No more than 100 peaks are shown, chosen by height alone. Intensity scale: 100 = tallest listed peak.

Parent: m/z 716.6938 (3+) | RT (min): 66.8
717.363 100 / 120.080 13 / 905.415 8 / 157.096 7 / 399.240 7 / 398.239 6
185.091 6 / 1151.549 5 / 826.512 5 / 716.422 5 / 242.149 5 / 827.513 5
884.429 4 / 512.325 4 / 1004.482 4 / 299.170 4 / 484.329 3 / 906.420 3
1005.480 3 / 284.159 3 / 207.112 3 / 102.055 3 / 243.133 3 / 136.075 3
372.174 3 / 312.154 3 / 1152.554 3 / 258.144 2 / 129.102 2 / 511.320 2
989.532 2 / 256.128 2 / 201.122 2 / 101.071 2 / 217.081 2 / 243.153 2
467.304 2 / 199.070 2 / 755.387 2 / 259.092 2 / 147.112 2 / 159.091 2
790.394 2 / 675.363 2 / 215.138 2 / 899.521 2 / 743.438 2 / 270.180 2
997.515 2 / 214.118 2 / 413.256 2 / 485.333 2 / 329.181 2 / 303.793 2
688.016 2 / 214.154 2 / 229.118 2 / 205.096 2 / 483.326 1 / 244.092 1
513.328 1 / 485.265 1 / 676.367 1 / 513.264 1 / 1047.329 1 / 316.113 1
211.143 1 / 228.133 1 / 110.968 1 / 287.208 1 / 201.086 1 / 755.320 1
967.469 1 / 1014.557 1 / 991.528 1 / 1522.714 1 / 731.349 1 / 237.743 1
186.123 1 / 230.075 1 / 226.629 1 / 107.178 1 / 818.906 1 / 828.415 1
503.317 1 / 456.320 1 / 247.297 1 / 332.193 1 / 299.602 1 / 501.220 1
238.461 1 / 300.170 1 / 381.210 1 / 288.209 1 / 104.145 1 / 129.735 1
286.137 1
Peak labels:
| m/z | ion |
|---|---|
| 147.112 | y1 +K |
| 503.317 | y4 +KVE |
| 675.363 | y6 +GD |
| 790.394 | y7 +D |
| 905.415 | y8 +D |
| 1004.482 | y9 +V |
| 1151.549 | y10 +F |
| 1522.714 | y13 +EEL |
| 185.091 | b2 +SP |
| 256.128 | b3 +A |
| 513.264 | b6 +SGI |
| 755.387 | b8 +IE |
| 884.429 | b9 +E |
| 997.515 | b10 +L |
| 129.102 | y1-H2O |
| 258.144 | y2-H2O |
| 329.181 | y6-H2O 2+ |
| 157.096 | a2 |
| 228.133 | a3 |
| 485.265 | a6 |
| 372.174 | int IEE |
| 102.055 | Imm-E |
| 120.080 | Imm-F |
| 676.367 | y6 isotope |
| 906.420 | y8 isotope |
| 1005.480 | y9 isotope |
| 1152.554 | y10 isotope |
Interpretation: SPASGIIEELFVDDGDKVEK 0.99
PTMs: none
Chemical formula: C94H150N22O35
Precursor mass error: -1.8 ppm
Matched intensity: 27%
Protein match: Dihydrolipoyllysine-residue succinyltransferase component of 2-oxoglutarate dehydrogenase complex, mitochondrial (LOC116303830, A0A6P8ISU4)
Protein positions: 132-151
Precursor neutral mass: 2147.060 Da
Cleavage: one end was not made by the enzyme
Order not shown by the fragments: S1-P2, S4-I6, G15-D16, K17-E19

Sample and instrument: The origin of the sample is Actinia fragacea. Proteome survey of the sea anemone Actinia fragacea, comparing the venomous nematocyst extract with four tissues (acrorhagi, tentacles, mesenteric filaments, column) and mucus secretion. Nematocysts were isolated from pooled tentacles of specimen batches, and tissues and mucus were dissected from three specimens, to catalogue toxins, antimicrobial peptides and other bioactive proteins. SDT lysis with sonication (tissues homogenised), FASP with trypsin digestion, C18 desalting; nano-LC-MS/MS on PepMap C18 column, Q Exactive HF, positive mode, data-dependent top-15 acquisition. Experimental condition: extract: SDT buffer protein extract, trypsin digest. The protein sample was treated with trypsin for digestion. Instrument | Q Exactive HF.